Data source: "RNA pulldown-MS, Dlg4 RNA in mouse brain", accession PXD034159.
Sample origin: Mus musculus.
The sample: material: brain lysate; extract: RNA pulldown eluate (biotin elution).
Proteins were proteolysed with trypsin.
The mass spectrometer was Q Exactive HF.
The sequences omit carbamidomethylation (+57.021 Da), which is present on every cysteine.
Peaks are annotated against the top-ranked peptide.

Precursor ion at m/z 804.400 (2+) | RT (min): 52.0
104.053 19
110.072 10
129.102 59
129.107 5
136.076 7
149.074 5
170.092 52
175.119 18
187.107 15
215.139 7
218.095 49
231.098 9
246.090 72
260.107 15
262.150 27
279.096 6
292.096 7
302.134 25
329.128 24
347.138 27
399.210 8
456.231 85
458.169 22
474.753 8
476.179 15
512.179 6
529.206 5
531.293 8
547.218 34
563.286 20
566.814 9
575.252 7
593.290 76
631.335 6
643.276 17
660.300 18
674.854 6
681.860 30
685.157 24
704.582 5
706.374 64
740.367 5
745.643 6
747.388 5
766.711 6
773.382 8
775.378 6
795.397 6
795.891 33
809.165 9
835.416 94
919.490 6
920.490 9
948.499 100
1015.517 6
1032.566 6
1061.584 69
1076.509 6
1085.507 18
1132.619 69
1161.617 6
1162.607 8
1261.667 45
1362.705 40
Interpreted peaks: 175.119 (y(1) +R), 262.150 (y(2) +S), 399.210 (y(3) +H), 456.231 (y(4) +G), 593.290 (y(5) +H), 706.374 (y(6) +L), 835.416 (y(7) +E), 948.499 (y(8) +L), 474.753 (y(8)²⁺), 1061.584 (y(9) +L), 531.293 (y(9)²⁺), 1132.619 (y(10) +A), 566.814 (y(10)²⁺), 1261.667 (y(11) +E), 631.335 (y(11)²⁺), 1362.705 (y(12) +T), 681.860 (y(12)²⁺), 246.090 (b(2) +NM), 347.138 (b(3) +T), 476.179 (b(4) +E), 547.218 (b(5) +A), 660.300 (b(6) +L), 773.382 (b(7) +L), 1015.517 (b(9) +EL), 329.128 (b(3)-H2O), 458.169 (b(4)-H2O), 529.206 (b(5)-H2O), 643.276 (b(6)-NH3), 218.095 (a(2)), 795.397 (p-H2O²⁺), 795.891 (p-NH3²⁺), 231.098 (int. TE), 302.134 (int. TEA), 104.053 (imm. M), 110.072 (imm. H)
Ranking:
  NMTEALLELHGHSR	0.99
Elemental formula: C67H110N22O22S | Calculated monoisotopic mass: 1606.7886 Da | Intensity explained: 77% | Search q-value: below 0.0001 | Organism: Mus musculus | Neutral mass: 1606.785 Da